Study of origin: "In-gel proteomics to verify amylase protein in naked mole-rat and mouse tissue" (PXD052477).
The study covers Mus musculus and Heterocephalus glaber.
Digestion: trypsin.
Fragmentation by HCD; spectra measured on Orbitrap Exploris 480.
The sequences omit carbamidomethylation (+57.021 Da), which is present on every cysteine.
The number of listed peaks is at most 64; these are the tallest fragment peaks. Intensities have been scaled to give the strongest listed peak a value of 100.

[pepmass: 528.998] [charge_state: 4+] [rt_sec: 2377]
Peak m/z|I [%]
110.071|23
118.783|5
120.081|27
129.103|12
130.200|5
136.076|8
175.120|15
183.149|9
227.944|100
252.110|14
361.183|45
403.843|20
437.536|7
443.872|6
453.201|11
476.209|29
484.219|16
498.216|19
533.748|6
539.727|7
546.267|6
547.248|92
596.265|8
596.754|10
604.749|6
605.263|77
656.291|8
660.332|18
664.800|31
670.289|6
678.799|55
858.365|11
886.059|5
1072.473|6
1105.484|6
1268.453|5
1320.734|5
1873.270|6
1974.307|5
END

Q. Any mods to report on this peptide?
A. Yes, it is modified: deamidation on N15.

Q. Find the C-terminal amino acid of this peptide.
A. R (arginine).

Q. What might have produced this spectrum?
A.
#1 HNGPEHWHVDFPIAN(+0.98)GER (99%)

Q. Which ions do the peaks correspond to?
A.
imm H: 110.071
imm F: 120.081
y(1): 175.120
b(2): 252.110
y(3): 361.183
b(10)+++: 403.843
y(4): 476.209
b(8)++: 498.216
y(5): 547.248
b(10)-NH3++: 596.754
b(10)++: 605.263
y(6): 660.332
b(11)-NH3++: 670.289
b(11)++: 678.799
b(7): 858.365

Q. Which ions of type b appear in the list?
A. b2, b7, b8, b10 and b11.

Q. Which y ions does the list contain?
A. y1, y3, y4, y5 and y6.

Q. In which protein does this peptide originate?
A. Carbonic anhydrase (CA2, A0A0P6IYD3, Heterocephalus glaber), residues 10 to 27.

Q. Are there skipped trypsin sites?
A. The peptide contains none.